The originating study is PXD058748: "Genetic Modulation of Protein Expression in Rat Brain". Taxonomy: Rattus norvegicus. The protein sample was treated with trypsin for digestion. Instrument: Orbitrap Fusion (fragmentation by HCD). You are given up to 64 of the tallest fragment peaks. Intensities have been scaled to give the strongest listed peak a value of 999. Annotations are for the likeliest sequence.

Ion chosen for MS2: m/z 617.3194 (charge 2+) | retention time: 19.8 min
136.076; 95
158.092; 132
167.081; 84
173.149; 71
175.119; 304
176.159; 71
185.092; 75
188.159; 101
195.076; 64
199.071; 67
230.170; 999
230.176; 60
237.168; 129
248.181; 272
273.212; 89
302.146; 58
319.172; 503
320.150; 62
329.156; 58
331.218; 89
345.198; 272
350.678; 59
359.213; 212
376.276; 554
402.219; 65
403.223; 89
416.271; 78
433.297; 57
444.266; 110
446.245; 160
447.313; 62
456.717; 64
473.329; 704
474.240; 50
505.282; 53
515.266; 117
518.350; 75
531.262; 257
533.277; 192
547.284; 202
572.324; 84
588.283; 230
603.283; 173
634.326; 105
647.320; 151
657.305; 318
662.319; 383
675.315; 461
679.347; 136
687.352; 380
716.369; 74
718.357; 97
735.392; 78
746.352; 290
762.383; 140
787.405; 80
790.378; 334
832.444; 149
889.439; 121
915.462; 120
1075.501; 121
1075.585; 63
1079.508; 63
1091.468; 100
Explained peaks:
m/z 158.092: y1-NH3
m/z 175.119: y1
m/z 230.170: tag ion
m/z 302.146: y3-NH3
m/z 319.172: y3
m/z 345.198: b1
m/z 416.271: a2
m/z 444.266: b2
m/z 547.284: y5
m/z 572.324: b3
m/z 687.352: b4
m/z 889.439: y8
m/z 915.462: b6
Leading candidate: (tmt)-DVQDLDSGR (high)
Elemental formula: C47[13C]4H85N14[15N]O20
Theoretical neutral mass: 1232.6200 Da
Error: +3.5 ppm
Explained intensity: 30%
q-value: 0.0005
Protein: RUN and FYVE domain-containing protein 1 (Rufy1, F1LR42)
Protein's organism: Rattus norvegicus
Observed mass: 1232.624 Da
Stretches of unproven order: L5-D6, S7-G8